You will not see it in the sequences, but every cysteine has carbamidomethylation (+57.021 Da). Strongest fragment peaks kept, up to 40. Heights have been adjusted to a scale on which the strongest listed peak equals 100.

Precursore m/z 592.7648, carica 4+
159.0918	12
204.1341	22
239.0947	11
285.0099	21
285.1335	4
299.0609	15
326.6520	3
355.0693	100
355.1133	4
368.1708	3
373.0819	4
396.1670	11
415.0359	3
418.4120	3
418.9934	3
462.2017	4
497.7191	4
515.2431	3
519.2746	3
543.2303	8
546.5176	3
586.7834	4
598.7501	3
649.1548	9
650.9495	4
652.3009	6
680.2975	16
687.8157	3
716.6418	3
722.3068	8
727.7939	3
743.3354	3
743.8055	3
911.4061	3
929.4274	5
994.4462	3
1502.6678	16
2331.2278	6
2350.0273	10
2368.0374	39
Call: [-17.0265]-QFHFHWGASDDKGSEHTVDGK
Reliability: confident, 99%
Molecular formula: C105H142N30O34 | Monoisotopic mass: 2367.0305 Da | Mass error: -0.2 ppm | Bond coverage: 11 of 20 | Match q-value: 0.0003 | Neutral mass: 2367.030 Da
Ion assignments: 2368.0374 [precursor], 204.1341 [y2], 1502.6678 [y15], 680.2975 [b5], 159.0918 [W immonium], 396.1670 [b3], 722.3068 [b19^3], 543.2303 [b4], 652.3009 [a5], 929.4274 [y9], 462.2017 [b7^2], 497.7191 [b8^2], 586.7834 [y11^2], 650.9495 [b17^3], 743.3354 [y15-17^2], 519.2746 [y5], 994.4462 [b8], 687.8157 [y13^2], 598.7501 [b10^2], 368.1708 [a3], 911.4061 [y9-18], 515.2431 [a4]

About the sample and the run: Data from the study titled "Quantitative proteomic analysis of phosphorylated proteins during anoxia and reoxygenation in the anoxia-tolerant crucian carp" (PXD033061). Taxon: Carassius carassius. Conditions of this sample: material: brain; extract: phosphopeptides (TiO2 enrichment). Proteolysis: trypsin. Spectra from Q Exactive.